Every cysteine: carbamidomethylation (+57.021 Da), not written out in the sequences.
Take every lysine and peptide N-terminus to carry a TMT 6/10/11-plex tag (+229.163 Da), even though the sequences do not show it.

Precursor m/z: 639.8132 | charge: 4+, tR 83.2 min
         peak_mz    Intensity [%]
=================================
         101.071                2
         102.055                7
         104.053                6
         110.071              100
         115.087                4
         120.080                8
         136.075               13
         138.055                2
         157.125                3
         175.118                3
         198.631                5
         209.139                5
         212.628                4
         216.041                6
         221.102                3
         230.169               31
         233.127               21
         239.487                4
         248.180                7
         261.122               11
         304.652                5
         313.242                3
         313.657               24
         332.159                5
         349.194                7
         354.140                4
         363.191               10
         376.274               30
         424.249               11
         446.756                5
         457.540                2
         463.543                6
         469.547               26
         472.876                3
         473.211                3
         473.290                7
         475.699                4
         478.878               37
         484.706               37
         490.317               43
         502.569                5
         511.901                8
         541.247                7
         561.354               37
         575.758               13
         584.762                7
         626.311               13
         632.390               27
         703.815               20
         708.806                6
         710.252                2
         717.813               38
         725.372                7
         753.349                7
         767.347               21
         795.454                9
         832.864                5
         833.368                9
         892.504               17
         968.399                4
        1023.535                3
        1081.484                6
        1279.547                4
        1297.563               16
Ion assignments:
  376.274 y1
  490.317 y2
  561.354 y3
  632.390 y4
  795.454 y5
  892.504 y6
  446.756 y6++
  1023.535 y7
  424.249 b2
  212.628 b2++
  626.311 b4
  313.657 b4++
  725.372 b5
  363.191 b5++
  968.399 b6
  484.706 b6++
  1081.484 b7
  541.247 b7++
  584.762 b8++
  1297.563 b9
  717.813 b10++
  478.878 b10+++
  767.347 b11++
  511.901 b11+++
  832.864 b12++
  473.290 y2-NH3
  304.652 b4-H2O++
  475.699 b6-H2O++
  575.758 b8-H2O++
  1279.547 b9-H2O
  708.806 b10-H2O++
  233.127 internal PY-CO
  261.122 internal PY
  332.159 internal PYA
  354.140 internal SEH
  102.055 immonium E
  104.053 immonium M
  110.071 immonium H
  136.075 immonium Y
  216.041 immonium Y(ph)
  230.169 intact tag
  833.368 b12++ M+1
Peptide: GHSDVY[Phospho]ISEHVMPYAANK (confident)
PTMs: phosphorylation on Y6
Mass error: -1.9 ppm
Matched intensity: 84%
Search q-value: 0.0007
Source protein: Glutamate receptor ionotropic, NMDA 2A (Grin2a, P35436)
Taxon: Mus musculus
Order not shown by the fragments: G1-H2, S3-D4

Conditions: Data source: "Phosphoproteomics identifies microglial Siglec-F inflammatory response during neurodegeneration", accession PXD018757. Organism: Mus musculus. Sample conditions: method: TMT labelled, phosphopeptide enrichment, LC-MS/MS; extract: phosphotyrosine enrichment. Proteolysis: trypsin. MS/MS fragmentation: HCD.